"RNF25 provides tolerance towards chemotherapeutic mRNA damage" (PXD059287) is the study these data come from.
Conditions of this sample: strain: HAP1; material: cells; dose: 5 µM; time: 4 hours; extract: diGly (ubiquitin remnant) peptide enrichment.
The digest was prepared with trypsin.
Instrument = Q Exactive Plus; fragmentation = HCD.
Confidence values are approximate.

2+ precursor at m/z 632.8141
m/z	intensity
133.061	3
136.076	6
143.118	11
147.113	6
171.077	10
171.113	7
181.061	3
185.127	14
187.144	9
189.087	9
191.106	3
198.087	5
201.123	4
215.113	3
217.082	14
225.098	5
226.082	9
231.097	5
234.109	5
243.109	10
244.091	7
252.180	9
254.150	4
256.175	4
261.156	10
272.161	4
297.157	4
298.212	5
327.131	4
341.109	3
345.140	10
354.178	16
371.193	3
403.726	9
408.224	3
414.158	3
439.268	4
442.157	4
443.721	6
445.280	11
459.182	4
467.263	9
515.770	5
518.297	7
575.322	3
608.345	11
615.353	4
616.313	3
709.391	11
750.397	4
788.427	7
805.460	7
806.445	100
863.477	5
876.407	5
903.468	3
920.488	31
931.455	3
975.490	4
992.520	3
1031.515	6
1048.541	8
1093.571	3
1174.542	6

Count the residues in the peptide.
It contains 10 residues.

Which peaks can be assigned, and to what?
185.127	y1
298.212	y2
445.280	y3
608.345	y4
709.391	y5
806.445	y6
403.726	y6++
920.488	y7
1048.541	y8
217.082	b2
345.140	b3
459.182	b4
788.427	y6-H2O
903.468	y7-NH3
1031.515	y8-NH3
515.770	y8-H2O++
327.131	b3-H2O
442.157	b4-NH3
189.087	a2
215.113	internal-QN-CO
243.109	internal-QN
244.091	internal-DQ
136.076	Y immonium

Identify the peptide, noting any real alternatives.
TDQNPTYFLR[Label:13C(6)15N(4)]
Match probability: 0.99
Also possible: nothing close

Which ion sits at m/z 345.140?
That peak, m/z 345.140, is b3: the first 3 residues (TDQ), charge 1+.

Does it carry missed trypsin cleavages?
None present.

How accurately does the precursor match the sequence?
Computed m/z 632.8134, giving +1.0 ppm error.